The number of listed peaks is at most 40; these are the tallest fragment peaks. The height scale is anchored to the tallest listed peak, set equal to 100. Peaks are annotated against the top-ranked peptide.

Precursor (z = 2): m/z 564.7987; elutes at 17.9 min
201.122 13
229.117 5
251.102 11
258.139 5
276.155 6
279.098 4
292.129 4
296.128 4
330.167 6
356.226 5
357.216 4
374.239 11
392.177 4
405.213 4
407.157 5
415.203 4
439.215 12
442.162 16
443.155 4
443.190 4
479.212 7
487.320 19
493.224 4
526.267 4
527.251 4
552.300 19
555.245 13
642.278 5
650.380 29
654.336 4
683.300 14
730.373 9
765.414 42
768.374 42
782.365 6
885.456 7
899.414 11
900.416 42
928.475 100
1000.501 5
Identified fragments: [(374.24, "y3 +QVK"), (487.32, "y4 +I"), (650.38, "y5 +Y"), (765.41, "y6 +D"), (928.48, "y7 +Y"), (201.12, "b2 +SI"), (479.21, "b4 +YD"), (642.28, "b5 +Y"), (356.23, "y3-H2O"), (357.22, "y3-NH3"), (251.10, "YD-CO internal"), (279.10, "YD internal"), (392.18, "IYD internal"), (405.21, "YIQ internal"), (442.16, "YDY internal"), (555.25, "IYDY internal")]
Interpretation: SIYDYIQVK
Estimated probability: 0.99
Also possible: none found
Modifications: none
Molecular formula: C53H81N11O16
Mass error: -3.0 ppm
Intensity explained: 55%
Bond coverage: 5 of 8
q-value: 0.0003
Source protein: Metal homeostatis protein BSD2 (BSD2, P38356)
Position in protein: 299-307
Taxon: Saccharomyces cerevisiae
Order not fixed by the main ion series: S1-I2, Q7-K9
Probable second peptide in the scan: DLMDTLYEK (2+, m/z 564.27): b2 229.12, y2 276.16, y3 439.22, y4 552.30, y6 768.37, y7 899.41

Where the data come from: Taxonomy: Saccharomyces cerevisiae. Conditions of this sample: strain: BY4741; material: isolated vacuoles; genotype: vps35 deletion; time: stationary phase. Proteolysis: trypsin. Acquired on timsTOF Pro.